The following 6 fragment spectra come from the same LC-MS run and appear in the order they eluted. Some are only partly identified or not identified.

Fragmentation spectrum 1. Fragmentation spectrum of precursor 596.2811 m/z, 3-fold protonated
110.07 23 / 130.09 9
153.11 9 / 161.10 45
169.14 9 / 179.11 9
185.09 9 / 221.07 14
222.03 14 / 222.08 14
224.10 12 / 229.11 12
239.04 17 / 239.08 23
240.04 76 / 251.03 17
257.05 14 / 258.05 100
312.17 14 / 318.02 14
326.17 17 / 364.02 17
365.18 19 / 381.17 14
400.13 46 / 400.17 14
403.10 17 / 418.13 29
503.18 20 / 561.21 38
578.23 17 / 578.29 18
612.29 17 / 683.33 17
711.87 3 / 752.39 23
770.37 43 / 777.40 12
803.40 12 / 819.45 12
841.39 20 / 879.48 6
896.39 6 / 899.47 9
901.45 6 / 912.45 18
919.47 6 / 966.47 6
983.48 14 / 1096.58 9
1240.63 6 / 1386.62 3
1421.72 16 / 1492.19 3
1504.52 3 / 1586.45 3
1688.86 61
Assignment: SPT[Phospho]PLDLAAASAYHHR
Estimated probability: 0.75
Other possibilities: S[Phospho]PTPLDLAAASAYHHR - 0.20
The peaks do not settle the modification site.
Identified fragments under the best match: immonium H 110.07, b2 185.09, int PLD 326.17, b4-98 365.18, y4 612.29, y5 683.33, y6 770.37, b8-98 777.40, y7 841.39, y8 912.45, b10-98 919.47, y9-17 966.47, y9 983.48, y10 1096.58, b13-98 1240.63, y13 1421.72

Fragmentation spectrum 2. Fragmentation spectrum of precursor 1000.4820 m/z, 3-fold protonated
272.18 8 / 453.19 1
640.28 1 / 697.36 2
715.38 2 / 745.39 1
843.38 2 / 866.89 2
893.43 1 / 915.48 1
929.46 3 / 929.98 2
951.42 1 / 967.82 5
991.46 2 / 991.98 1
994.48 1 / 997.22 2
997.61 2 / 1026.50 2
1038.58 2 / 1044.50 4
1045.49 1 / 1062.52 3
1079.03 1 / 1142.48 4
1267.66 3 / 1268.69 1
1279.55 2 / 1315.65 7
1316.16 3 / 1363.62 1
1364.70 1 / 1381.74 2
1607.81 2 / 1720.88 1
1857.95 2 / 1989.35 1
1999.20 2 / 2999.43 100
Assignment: LRESQTPLLGGDNPELHPSDFSGVT[Phospho]PR
Estimated probability: 0.85
Identified fragments: y2 272.18, y3 453.19, y11^2+ 640.28, b6-18 697.36, b6 715.38, y7-98 745.39, y7 843.38, y15^2+ 866.89, b17^2+ 929.46, p-98^3+ 967.82, p-18^3+ 994.48, b9 1038.58, y10-98 1044.50, b20^2+ 1079.03, y10 1142.48, b12 1267.66, y11 1279.55, b25-98^2+ 1315.65, b13-17 1364.70, b15 1607.81, b16 1720.88, b17 1857.95, p 2999.43

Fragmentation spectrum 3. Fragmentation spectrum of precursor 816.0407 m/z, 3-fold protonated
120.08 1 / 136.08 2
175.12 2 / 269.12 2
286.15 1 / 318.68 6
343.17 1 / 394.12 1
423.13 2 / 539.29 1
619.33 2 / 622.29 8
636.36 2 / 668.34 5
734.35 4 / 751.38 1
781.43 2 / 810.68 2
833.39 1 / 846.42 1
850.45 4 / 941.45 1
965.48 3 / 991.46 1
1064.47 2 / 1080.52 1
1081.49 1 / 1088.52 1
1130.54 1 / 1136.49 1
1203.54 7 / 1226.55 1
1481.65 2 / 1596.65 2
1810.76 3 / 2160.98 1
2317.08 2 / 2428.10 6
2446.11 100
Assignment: ERGPVEIC[Carbamidomethyl]FDYDDVDAAYRR
Estimated probability: 0.99
Identified fragments: immonium F 120.08, immonium Y 136.08, y1 175.12, b2 286.15, y5^2+ 318.68, b3 343.17, int DYD 394.12, b5 539.29, y5-17 619.33, y10^2+ 622.29, y5 636.36, b6 668.34, y6-17 734.35, y6 751.38, b7 781.43, y7 850.45, b8 941.45, y8 965.48, y9 1080.52, b9 1088.52, b19^2+ 1136.49, b10 1203.54, y10-17 1226.55, b12 1481.65, b13 1596.65, b15 1810.76, y18 2160.98, y19 2317.08, p 2446.11

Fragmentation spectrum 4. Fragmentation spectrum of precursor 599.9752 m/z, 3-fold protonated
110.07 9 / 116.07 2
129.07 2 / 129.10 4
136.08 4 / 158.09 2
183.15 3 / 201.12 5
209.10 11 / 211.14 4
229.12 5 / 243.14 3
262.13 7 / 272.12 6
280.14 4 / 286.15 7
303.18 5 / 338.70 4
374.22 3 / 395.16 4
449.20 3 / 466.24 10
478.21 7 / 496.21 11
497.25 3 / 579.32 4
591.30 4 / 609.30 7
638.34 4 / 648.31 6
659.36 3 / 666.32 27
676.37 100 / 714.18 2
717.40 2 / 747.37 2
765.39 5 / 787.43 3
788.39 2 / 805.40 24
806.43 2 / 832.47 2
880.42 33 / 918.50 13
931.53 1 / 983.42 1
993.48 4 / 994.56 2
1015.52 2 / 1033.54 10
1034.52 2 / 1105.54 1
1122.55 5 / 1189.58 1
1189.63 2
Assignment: HAADTLGVDLEPLYQR
Estimated probability: 0.99
Identified fragments: immonium H 110.07, immonium Y 136.08, y1-17 158.09, int DL-28 201.12, b2 209.10, int DL 229.12, b3-18 262.13, int GVD 272.12, b3 280.14, y2-17 286.15, y5^2+ 338.70, b4 395.16, y3 466.24, b5-18 478.21, b5 496.21, b10^2+ 497.25, y4 579.32, b6-18 591.30, b6 609.30, b7-18 648.31, b7 666.32, y5 676.37, b8-18 747.37, b8 765.39, y6-17 788.39, y6 805.40, b9 880.42, y7 918.50, b10 993.48, y8-18 1015.52, y8 1033.54, b11 1122.55, y10 1189.63

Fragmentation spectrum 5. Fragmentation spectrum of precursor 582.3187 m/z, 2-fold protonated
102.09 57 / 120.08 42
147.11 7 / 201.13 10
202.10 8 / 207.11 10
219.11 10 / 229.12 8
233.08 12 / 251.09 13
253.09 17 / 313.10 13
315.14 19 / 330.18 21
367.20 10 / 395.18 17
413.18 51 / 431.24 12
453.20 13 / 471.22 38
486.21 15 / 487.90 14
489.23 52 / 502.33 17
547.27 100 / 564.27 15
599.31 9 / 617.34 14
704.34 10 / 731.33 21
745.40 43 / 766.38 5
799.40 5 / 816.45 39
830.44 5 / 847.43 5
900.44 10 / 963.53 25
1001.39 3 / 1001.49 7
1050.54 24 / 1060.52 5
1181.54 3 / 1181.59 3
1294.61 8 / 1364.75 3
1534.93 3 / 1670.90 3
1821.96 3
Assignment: LSFAGADLEIK
Estimated probability: 0.99
Identified fragments: immonium F 120.08, y1 147.11, b2 201.13, b3-18 330.18, y4 502.33, y5 617.34, y7 745.40, y8 816.45, y9 963.53, y10 1050.54

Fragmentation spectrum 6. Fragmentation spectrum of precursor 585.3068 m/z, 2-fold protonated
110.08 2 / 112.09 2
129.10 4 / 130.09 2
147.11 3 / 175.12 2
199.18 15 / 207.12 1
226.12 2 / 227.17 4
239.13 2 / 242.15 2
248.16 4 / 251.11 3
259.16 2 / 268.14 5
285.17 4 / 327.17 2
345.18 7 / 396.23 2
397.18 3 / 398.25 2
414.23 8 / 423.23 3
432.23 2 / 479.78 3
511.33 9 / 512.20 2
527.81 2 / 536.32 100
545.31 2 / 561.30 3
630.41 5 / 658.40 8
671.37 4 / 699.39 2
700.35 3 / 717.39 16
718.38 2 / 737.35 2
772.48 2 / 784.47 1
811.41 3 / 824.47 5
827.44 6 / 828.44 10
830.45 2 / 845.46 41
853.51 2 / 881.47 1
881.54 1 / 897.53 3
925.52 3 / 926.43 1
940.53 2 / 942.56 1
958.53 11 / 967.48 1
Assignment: LIQRFPS[Phospho]TK
Estimated probability: 0.95
Identified fragments: y1 147.11, a2 199.18, b2 227.17, int IQ 242.15, y2 248.16, int QR 285.17, int IQR 398.25, y4-98 414.23, y7-98^2+ 423.23, int QRF 432.23, y8-98^2+ 479.78, b4 511.33, y4 512.20, p-98^2+ 536.32, int IQRF 545.31, y5-98 561.30, b5 658.40, y6-98 717.39, b7-98 824.47, y7-98 845.46, b8-98 925.52, y8-98 958.53

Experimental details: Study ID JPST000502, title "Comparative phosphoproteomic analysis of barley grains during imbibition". Protease used: trypsin. Acquired on TripleTOF 5600.